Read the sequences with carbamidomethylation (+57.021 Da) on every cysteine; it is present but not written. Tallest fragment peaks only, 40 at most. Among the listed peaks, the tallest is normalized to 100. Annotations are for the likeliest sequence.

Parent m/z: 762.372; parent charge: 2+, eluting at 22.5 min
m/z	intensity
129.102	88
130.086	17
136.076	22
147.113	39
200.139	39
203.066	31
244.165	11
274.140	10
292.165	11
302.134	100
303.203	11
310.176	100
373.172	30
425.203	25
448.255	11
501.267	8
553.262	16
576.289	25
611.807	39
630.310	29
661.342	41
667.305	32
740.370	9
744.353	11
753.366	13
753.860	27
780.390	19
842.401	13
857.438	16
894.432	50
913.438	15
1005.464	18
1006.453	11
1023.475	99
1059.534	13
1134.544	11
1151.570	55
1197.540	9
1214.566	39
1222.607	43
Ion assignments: {"129.102": "y1-H2O", "130.086": "y1-NH3", "136.076": "Y immonium", "147.113": "y1", "200.139": "internal AK", "203.066": "b2", "274.140": "a3", "292.165": "y2-H2O", "302.134": "b3", "310.176": "y2", "373.172": "b4", "425.203": "y3", "501.267": "b5", "553.262": "y4", "576.289": "y9 2+", "611.807": "y10 2+", "630.310": "b6", "661.342": "y11 2+", "667.305": "y5", "744.353": "b7", "753.366": "parent-H2O 2+", "753.860": "parent-NH3 2+", "780.390": "y6", "857.438": "b8", "894.432": "y7", "1005.464": "y8-H2O", "1006.453": "y8-NH3", "1023.475": "y8", "1134.544": "y9-NH3", "1151.570": "y9", "1197.540": "b11-NH3", "1214.566": "b11", "1222.607": "y10"}
Hits:
#1 SDVAKENLNQDYK	high
PTMs: none; Chemical formula: C64H102N18O25; Calculated mass: 1522.7264 Da; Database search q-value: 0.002; Organism: Sulfurospirillum multivorans; Observed mass: 1522.729 Da; Specificity: one end was not made by the enzyme; Residues the ladder does not order: S1-D2

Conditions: The study's record names Sulfurospirillum multivorans and Sulfurospirillum cavolei NBRC 109482. Recorded for this sample: material: cells; extract: crude extract, short SDS gel cleanup. Cleavage enzyme: trypsin. Fragmentation by HCD; spectra measured on Orbitrap Fusion.